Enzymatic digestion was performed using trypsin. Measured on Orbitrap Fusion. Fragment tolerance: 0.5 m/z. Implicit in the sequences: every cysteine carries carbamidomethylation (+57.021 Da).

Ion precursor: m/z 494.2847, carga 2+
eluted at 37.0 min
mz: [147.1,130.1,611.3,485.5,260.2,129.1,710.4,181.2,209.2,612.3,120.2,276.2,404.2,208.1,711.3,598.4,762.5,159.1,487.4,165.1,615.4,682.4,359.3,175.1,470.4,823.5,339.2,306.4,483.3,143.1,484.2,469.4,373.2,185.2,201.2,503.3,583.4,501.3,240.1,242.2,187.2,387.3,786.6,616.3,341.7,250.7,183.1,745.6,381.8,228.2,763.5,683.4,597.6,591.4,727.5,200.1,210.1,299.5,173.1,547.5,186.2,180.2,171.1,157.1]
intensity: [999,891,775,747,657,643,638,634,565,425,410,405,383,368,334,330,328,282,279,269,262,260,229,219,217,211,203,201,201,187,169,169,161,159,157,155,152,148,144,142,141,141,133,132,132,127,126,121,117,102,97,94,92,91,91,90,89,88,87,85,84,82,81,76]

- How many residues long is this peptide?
  8 amino acid residues.

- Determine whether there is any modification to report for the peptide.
  None to report.

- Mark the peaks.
  imm. F (120.2), y1-18 (129.1), y1 (147.1), b2-18 (208.1), b2-17 (209.2), y2-18 (242.2), y2 (260.2), y3 (359.3), b3 (373.2), y6^2 (381.8), y4-17 (470.4), b4-18 (483.3), p-18^2 (485.5), y4 (487.4), b4 (501.3), b5-18 (611.3), y5 (615.4), y5 isotope (616.3), b6-18 (710.4), b6-18 isotope (711.3), y6 (762.5), y6 isotope (763.5), b7-18 (823.5)

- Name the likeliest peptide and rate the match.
  QPFQQVIK
Confidence: 99%